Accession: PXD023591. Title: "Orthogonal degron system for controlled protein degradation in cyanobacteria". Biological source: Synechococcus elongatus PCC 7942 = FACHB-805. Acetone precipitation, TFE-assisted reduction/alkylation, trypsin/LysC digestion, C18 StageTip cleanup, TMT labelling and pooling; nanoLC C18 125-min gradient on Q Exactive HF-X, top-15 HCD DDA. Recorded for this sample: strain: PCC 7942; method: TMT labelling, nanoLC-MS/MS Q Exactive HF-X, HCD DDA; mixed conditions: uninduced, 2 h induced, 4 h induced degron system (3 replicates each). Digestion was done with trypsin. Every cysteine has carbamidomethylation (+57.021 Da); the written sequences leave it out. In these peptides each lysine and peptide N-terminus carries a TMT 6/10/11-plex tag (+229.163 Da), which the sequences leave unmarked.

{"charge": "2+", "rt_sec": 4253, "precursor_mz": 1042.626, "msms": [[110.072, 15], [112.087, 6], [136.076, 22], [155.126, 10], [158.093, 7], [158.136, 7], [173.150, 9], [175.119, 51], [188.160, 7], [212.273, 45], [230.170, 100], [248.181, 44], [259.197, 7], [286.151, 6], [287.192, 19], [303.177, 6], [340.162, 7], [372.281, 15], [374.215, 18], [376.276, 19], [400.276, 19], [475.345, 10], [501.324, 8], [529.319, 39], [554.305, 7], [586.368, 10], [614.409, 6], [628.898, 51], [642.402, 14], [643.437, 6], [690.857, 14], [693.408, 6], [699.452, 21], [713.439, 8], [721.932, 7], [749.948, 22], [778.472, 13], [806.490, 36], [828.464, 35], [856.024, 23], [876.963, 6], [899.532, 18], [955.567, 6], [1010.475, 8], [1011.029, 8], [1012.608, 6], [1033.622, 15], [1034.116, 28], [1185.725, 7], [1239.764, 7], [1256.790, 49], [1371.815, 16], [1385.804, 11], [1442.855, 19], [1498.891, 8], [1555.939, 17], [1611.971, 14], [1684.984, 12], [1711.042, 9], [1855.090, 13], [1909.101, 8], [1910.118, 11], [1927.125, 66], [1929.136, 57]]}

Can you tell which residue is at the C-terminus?
It is arginine (R).

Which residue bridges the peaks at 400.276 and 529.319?
The peaks are 129.043 apart, matching glutamate (E) with residue mass 129.043.

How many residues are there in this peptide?
15 amino acid residues.

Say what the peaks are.
- y_1 +R, 175.119
- y_2 +Q, 303.177
- y_3 +A, 374.215
- y_5 +LV, 586.368
- y_6 +L, 699.452
- y_8 +AE, 899.532
- y_9 +K, 1256.790
- y_9 2+, 628.898
- y_10 +D, 1371.815
- y_11 +A, 1442.855
- y_11 2+, 721.932
- y_12 +L, 1555.939
- y_12 2+, 778.472
- y_13 +E, 1684.984
- b_1 +G, 287.192
- b_2 +I, 400.276
- b_3 +E, 529.319
- b_4 +L, 642.402
- b_5 +A, 713.439
- b_6 +D, 828.464
- b_7 +K, 1185.725
- b_9 +AE, 1385.804
- b_9 2+, 693.408
- b_10 +L, 1498.891
- b_10 2+, 749.948
- b_11 +L, 1611.971
- b_11 2+, 806.490
- b_12 +V, 1711.042
- b_12 2+, 856.024
- b_14 2+ +AQ, 955.567
- y_1-NH3, 158.093
- y_2-NH3, 286.151
- y_9-NH3, 1239.764
- a_1, 259.197
- a_2, 372.281
- a_3, 501.324
- a_4, 614.409
- p-H2O 2+, 1033.622
- p-NH3 2+, 1034.116
- imm R-NH3, 112.087
- intact tag, 230.170

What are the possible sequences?
GIELADKAELLVAQR (99%)

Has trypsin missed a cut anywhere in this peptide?
1 left uncut: after K7.